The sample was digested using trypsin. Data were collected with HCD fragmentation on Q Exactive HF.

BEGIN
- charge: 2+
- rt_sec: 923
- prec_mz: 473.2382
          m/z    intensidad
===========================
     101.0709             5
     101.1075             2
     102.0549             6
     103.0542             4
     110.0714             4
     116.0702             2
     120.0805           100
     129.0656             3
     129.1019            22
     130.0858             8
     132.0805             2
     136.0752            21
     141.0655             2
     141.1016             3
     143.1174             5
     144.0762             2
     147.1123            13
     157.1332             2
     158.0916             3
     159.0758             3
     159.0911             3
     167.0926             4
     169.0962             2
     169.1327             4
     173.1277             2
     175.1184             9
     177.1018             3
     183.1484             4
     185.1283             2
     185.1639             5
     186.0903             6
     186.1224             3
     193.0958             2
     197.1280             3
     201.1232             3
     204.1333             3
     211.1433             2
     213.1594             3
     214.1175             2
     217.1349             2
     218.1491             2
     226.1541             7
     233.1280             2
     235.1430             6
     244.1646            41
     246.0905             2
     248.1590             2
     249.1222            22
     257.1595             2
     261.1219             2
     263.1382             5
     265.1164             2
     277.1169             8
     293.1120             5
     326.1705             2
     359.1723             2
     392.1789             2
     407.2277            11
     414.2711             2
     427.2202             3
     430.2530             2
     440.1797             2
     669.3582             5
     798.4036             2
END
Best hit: FEYVYPK
Reliability: almost certain
Other possibilities: nothing close
Monoisotopic mass: 944.4644 Da
Explained intensity: 70%
Neutral mass: 944.462 Da
Residues the ladder does not order: none
Peak labels: imm. K = 101.1075 | imm. E = 102.0549 | imm. F = 120.0805 | y1-H2O = 129.1019 | y1-NH3 = 130.0858 | imm. Y = 136.0752 | y1 = 147.1123 | y2-H2O = 226.1541 | int(YP-CO) = 233.1280 | int(YV-CO) = 235.1430 | y2 = 244.1646 | a2 = 249.1222 | int(YP) = 261.1219 | int(YV) = 263.1382 | int(EY-CO) = 265.1164 | b2 = 277.1169 | int(EY) = 293.1120 | int(EYV) = 392.1789 | y3 = 407.2277 | b3 = 440.1797 | y5 = 669.3582 | y6 = 798.4036